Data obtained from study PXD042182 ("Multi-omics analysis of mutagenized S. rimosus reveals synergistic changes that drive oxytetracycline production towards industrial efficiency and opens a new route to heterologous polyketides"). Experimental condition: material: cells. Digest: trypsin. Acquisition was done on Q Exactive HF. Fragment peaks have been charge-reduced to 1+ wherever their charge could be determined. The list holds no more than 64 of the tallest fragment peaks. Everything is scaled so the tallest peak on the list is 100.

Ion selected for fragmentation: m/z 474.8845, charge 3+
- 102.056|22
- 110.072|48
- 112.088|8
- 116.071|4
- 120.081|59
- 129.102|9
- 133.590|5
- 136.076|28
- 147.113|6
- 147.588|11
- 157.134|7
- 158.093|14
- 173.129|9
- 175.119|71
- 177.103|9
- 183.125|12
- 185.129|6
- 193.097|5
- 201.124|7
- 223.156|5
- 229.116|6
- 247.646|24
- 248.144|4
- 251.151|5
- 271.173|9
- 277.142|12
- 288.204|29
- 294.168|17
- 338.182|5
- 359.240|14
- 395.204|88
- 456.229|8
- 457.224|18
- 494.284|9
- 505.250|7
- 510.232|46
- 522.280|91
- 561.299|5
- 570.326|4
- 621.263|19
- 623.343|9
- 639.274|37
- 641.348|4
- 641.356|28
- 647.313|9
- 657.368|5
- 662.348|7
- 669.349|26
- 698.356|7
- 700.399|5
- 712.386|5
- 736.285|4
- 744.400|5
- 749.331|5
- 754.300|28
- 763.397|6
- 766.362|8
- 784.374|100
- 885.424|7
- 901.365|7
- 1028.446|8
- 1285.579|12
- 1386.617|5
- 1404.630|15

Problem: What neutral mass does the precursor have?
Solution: Take the m/z, subtract 1.00728, multiply what remains by 3, and you get 1421.632 Da.

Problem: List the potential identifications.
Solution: HRVEFDEDGYR (99%)

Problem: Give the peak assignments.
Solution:
175.119 → y(1)
338.182 → y(2)
395.204 → y(3)
510.232 → y(4)
639.274 → y(5)
754.300 → y(6)
901.365 → y(7)
1285.579 → y(10)
294.168 → b(2)
147.588 → b(2)²⁺
522.280 → b(4)
669.349 → b(5)
784.374 → b(6)
1028.446 → b(8)
158.093 → y(1)-NH3
621.263 → y(5)-H2O
736.285 → y(6)-H2O
277.142 → b(2)-NH3
505.250 → b(4)-NH3
766.362 → b(6)-H2O
494.284 → a(4)
641.356 → a(5)
102.056 → Imm-E
110.072 → Imm-H
112.088 → Imm-R-NH3
120.081 → Imm-F
136.076 → Imm-Y

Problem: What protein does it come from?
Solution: N,N'-diacetyllegionaminic acid synthase (legI, A0ABY3Z0E1), residues 87 to 97.

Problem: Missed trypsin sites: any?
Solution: The number of missed sites is 1: after R2.

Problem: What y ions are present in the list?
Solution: y1, y2, y3, y4, y5, y6, y7 and y10.